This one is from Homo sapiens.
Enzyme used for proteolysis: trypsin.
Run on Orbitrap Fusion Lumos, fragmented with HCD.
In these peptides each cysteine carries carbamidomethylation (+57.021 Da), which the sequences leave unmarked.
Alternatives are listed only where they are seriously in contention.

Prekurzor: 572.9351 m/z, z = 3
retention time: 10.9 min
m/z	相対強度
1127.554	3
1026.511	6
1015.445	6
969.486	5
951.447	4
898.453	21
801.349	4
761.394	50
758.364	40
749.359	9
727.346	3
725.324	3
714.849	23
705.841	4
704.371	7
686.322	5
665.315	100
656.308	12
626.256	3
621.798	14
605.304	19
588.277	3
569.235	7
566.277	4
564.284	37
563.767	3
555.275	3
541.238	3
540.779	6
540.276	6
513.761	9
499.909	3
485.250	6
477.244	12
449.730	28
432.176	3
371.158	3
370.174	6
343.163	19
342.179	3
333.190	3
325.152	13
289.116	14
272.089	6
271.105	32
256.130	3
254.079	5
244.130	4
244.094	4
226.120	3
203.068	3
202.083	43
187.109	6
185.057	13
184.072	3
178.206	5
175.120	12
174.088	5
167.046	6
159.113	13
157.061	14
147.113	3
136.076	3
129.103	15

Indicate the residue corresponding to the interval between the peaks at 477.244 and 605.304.
The residue mass of glutamine (Q) is 128.059, which matches the gap of 128.060.

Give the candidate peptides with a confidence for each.
1) SNSVSDTGAHGVQGSSAR	99%

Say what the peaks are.
665.32 → y14 2+
761.39 → y8
202.08 → b2
758.36 → y16 2+
564.28 → y12 2+
271.11 → b3-H2O
449.73 → y9 2+
714.85 → y15 2+
898.45 → y9
605.30 → y6
289.12 → b3
621.80 → y13 2+
159.11 → int(SV-CO)
185.06 → b2-NH3
175.12 → y1
477.24 → y5
656.31 → y14-H2O 2+
513.76 → y11 2+
749.36 → y16-H2O 2+
704.37 → y7
187.11 → int(SV)
272.09 → b3-NH3
370.17 → b4-H2O
1026.51 → y11
485.25 → y10 2+
174.09 → a2
969.49 → y10
801.35 → b9-H2O
705.84 → y15-H2O 2+
184.07 → b2-H2O
342.18 → int(GVQG)
371.16 → b4-NH3
555.28 → y12-H2O 2+
203.07 → int(SD)
588.28 → y6-NH3
333.19 → y3
1127.55 → y12

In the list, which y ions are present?
y1, y3, y5, y6, y7, y8, y9, y10, y11, y12, y13, y14, y15 and y16.